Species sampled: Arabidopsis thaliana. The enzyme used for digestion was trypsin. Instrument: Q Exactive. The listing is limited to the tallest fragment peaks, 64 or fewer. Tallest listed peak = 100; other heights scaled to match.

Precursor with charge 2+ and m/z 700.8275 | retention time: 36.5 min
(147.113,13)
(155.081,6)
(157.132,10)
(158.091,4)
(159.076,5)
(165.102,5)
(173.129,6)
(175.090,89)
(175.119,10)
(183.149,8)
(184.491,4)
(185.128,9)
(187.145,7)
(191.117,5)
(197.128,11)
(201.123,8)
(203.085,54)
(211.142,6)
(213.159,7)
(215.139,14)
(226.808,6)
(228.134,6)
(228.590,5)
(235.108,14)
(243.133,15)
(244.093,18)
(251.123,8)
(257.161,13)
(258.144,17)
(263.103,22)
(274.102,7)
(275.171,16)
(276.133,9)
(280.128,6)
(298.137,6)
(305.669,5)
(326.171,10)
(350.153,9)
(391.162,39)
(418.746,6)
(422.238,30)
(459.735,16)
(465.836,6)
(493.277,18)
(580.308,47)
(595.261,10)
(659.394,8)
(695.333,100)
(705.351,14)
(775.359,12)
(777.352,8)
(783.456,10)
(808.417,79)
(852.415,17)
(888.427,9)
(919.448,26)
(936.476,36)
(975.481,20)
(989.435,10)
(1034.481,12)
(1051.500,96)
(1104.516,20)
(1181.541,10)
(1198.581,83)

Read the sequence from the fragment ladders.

In neutral form, the 2+ precursor at m/z 700.8275 has a mass of 1399.640 Da.

Starting from water plus a proton (19.018), the y series reads from the C-terminus:
y1 147.113: +128.095 = K
y2 275.171: +128.058 = Q
y3 422.238: +147.067 = F
y4 493.277: +71.039 = A
y5 580.308: +87.031 = S
y6 695.333: +115.025 = D
y7 808.417: +113.084 = L/I
y8 936.476: +128.059 = Q
y9 1051.500: +115.024 = D
y10 1198.581: +147.081 = F
Difference between MH+ and the last y ion: 202.07 = a gap (could be A + M, or C + V, or D + S, in either order)

The b-ion series, read from the N-terminus, with a start of 1.007 (one proton):
b2 203.085: +202.078 = a gap (could be A + M, or C + V, or D + S, or T + T, in either order)
b3 350.153: +147.068 = F

So far the sequence reads {202.078}FDQLDSAFQK, with masses in place of the unread parts. Each L may be isoleucine.

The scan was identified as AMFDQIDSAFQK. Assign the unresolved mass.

AM accounts for the 202.078 gap (calc. 202.078).
Calculated mass 1399.644 Da; observed 1399.640 Da.

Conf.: 99%
Ions assigned:
- 695.333: y6
- 1051.500: y9
- 175.090: a2
- 1198.581: y10
- 808.417: y7
- 203.085: b2
- 580.308: y5
- 391.162: int. FDQ
- 936.476: y8
- 422.238: y3
- 919.448: y8-NH3
- 263.103: int. FD
- 493.277: y4
- 244.093: int. DQ
- 258.144: y2-NH3
- 459.735: y8-H2O^2
- 275.171: y2
- 235.108: int. FD-CO
- 147.113: y1
- 257.161: y2-H2O
- 1034.481: y9-NH3
- 1181.541: y10-NH3
- 276.133: int. FQ
- 350.153: b3
- 274.102: int. DSA
- 159.076: int. SA